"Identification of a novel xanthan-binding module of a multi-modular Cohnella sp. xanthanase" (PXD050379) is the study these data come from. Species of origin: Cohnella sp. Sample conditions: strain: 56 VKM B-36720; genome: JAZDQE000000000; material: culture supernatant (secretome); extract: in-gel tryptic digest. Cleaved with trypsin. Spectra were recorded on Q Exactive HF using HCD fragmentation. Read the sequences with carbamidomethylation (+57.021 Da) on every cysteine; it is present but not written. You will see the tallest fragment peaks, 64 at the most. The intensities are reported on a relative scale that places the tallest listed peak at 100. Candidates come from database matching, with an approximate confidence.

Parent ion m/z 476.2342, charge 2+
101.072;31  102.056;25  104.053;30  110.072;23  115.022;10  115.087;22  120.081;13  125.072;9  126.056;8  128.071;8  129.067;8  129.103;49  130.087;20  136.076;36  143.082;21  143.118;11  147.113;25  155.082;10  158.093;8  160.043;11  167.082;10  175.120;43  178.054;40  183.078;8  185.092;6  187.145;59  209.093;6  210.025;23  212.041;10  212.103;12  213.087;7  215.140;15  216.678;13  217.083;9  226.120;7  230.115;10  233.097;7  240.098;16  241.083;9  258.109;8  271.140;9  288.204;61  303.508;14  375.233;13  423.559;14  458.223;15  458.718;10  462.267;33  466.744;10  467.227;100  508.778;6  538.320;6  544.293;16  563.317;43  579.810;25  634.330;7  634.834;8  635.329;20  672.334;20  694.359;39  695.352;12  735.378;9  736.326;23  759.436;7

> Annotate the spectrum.
175.120 = y1; 288.204 = y2; 375.233 = y3; 462.267 = y4; 563.317 = y5; 694.359 = y6; 258.109 = b2; 158.093 = y1-NH3; 240.098 = b2-H2O; 241.083 = b2-NH3; 101.072 = a1; 230.115 = a2; 467.227 = parent-H2O(2+); 102.056 = imm E; 104.053 = imm M

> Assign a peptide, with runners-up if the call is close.
QEMTSSLR (very high, 99%)

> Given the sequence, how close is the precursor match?
Theoretical m/z 476.2318; mass error +5.0 ppm.

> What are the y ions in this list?
y1, y2, y3, y4, y5 and y6.

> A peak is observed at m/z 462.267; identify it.
The peak at m/z 462.267 belongs to y4, i.e. the last 4 residues (SSLR), charge 1+.

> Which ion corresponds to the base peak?
The ion parent-H2O(2+) gives the peak at m/z 467.227; it corresponds to the whole peptide after loss of water.